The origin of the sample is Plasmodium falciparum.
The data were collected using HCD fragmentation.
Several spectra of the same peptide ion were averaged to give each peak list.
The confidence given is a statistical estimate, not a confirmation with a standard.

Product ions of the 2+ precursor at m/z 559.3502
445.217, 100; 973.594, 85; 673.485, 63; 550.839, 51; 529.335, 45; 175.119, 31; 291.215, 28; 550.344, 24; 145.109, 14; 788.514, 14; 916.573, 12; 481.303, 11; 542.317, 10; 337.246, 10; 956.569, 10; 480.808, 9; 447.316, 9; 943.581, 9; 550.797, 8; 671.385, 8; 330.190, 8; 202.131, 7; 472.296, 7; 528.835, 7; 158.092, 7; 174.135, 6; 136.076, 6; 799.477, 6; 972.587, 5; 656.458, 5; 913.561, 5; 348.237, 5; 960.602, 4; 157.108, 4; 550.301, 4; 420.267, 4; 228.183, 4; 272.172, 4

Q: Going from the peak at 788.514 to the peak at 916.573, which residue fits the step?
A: The gap comes to 128.059. The residue that fits is glutamine (Q), residue mass 128.059.

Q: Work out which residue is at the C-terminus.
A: It is arginine (R).

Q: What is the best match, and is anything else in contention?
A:
* [iTRAQ4plex]-GQDLLK[iTRAQ4plex]R (0.98)

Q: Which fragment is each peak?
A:
m/z 445.217: b3
m/z 673.485: y4
m/z 550.839: precursor-NH3 2+
m/z 175.119: y1
m/z 550.344: precursor-H2O 2+
m/z 145.109: tag ion
m/z 788.514: y5
m/z 916.573: y6
m/z 337.246: y4 2+
m/z 447.316: y2
m/z 943.581: b6
m/z 671.385: b5
m/z 330.190: b2
m/z 202.131: b1
m/z 472.296: b6 2+
m/z 158.092: y1-NH3
m/z 174.135: a1
m/z 656.458: y4-NH3
m/z 157.108: y1-H2O

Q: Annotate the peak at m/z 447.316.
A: At m/z 447.316 the ion is y2, which denotes the last 2 residues (KR), charge 1+.

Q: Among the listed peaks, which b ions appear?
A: b1, b2, b3, b5 and b6.

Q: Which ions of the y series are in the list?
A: y1, y2, y4, y5 and y6.